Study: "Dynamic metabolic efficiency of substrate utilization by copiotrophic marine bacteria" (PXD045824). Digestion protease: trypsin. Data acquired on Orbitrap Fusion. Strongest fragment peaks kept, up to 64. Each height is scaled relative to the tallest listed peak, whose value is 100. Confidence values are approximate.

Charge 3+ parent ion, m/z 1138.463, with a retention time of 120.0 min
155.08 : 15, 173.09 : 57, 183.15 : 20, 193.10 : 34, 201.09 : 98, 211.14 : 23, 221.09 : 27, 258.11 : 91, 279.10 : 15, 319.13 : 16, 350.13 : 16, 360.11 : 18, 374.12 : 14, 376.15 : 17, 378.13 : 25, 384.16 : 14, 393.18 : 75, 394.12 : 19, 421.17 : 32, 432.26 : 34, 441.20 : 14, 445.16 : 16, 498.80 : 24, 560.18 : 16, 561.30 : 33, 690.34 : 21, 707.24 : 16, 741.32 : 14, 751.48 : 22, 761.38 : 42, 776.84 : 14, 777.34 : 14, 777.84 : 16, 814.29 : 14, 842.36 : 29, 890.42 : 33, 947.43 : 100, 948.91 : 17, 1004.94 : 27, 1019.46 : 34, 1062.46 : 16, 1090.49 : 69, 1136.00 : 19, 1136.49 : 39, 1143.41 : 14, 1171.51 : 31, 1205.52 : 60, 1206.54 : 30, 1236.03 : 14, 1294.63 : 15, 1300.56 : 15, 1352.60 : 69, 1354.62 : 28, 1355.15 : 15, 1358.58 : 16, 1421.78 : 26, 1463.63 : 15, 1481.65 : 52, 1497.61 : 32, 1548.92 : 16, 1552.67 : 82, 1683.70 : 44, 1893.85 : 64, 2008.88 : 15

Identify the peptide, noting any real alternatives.
* AEGYYDDEEAFDDPLMAEFDAEEAEERKE	very strong, 99%

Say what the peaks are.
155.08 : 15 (unassigned), 173.09 : 57 (a2), 183.15 : 20 (int PL-CO), 193.10 : 34 (int GY-CO), 201.09 : 98 (b2), 211.14 : 23 (int PL), 221.09 : 27 (int GY), 258.11 : 91 (b3), 279.10 : 15 (int YD), 319.13 : 16 (unassigned), 350.13 : 16 (int EGY), 360.11 : 18 (int DDE), 374.12 : 14 (int DEE), 376.15 : 17 (unassigned), 378.13 : 25 (int FDD), 384.16 : 14 (int GYY), 393.18 : 75 (a4), 394.12 : 19 (int YDD), 421.17 : 32 (b4), 432.26 : 34 (y3), 441.20 : 14 (int DDPL), 445.16 : 16 (int DEEA), 498.80 : 24 (unassigned), 560.18 : 16 (unassigned), 561.30 : 33 (y4), 690.34 : 21 (y5), 707.24 : 16 (unassigned), 741.32 : 14 (y12^2), 751.48 : 22 (unassigned), 761.38 : 42 (y6), 776.84 : 14 (y13^2), 777.34 : 14 (y13^2+i), 777.84 : 16 (y13^2+2i), 814.29 : 14 (b7), 842.36 : 29 (y14^2), 890.42 : 33 (y7), 947.43 : 100 (y16^2), 948.91 : 17 (unassigned), 1004.94 : 27 (y17^2), 1019.46 : 34 (y8), 1062.46 : 16 (y18^2), 1090.49 : 69 (y9), 1136.00 : 19 (y19^2), 1136.49 : 39 (y19^2+i), 1143.41 : 14 (b10), 1171.51 : 31 (y20^2), 1205.52 : 60 (y10), 1206.54 : 30 (unassigned), 1236.03 : 14 (y21^2), 1294.63 : 15 (unassigned), 1300.56 : 15 (y22^2), 1352.60 : 69 (y11), 1354.62 : 28 (unassigned), 1355.15 : 15 (unassigned), 1358.58 : 16 (unassigned), 1421.78 : 26 (unassigned), 1463.63 : 15 (y12-H2O), 1481.65 : 52 (y12), 1497.61 : 32 (unassigned), 1548.92 : 16 (unassigned), 1552.67 : 82 (y13), 1683.70 : 44 (y14), 1893.85 : 64 (y16), 2008.88 : 15 (y17)

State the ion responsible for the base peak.
The peak at m/z 947.43 is y16^2: the last 16 residues (PLMAEFDAEEAEERKE), charge 2+.